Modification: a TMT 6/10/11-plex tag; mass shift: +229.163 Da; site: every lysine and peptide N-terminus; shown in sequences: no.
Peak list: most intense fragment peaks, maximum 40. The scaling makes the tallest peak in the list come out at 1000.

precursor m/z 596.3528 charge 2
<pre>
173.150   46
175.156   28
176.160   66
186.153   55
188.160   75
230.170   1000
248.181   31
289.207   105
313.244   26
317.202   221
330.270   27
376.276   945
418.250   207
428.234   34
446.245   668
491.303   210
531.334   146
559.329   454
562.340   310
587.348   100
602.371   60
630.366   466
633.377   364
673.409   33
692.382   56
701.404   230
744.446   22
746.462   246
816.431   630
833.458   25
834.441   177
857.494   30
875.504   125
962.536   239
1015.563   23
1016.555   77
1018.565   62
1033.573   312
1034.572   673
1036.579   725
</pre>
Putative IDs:
1. SELAADK (0.99)
PTMs: only the fixed ones
Mass error: -0.2 ppm
Matched intensity: 71%
Bond coverage: 6 of 6
Taxon: Drosophila melanogaster
Order not fixed by the main ion series: none
Annotation:
* 230.170 = cleaved tag
* 376.276 = y1
* 446.245 = b2
* 816.431 = b6
* 630.366 = b4
* 559.329 = b3
* 633.377 = y4
* 562.340 = y3
* 746.462 = y5
* 701.404 = b5
* 317.202 = b1
* 491.303 = y2
* 418.250 = a2
* 531.334 = a3
* 875.504 = y6
* 289.207 = a1
* 587.348 = parent-18(2+)
* 602.371 = a4
* 428.234 = b2-18
* 673.409 = a5
* 857.494 = y6-18

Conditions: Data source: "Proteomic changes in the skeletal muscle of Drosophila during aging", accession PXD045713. The sample was obtained from Drosophila melanogaster. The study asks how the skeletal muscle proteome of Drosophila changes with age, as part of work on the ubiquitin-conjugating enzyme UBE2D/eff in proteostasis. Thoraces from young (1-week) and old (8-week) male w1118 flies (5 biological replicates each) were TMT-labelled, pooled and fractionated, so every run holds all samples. Conditions of this sample: run type: fraction series; strain: w1118; material: thorax (skeletal muscle), male; mixed conditions: age 1 week and 8 weeks; fraction: 7. The digest was prepared with trypsin. The fragmentation method was HCD, and the measurements were made on Orbitrap Fusion.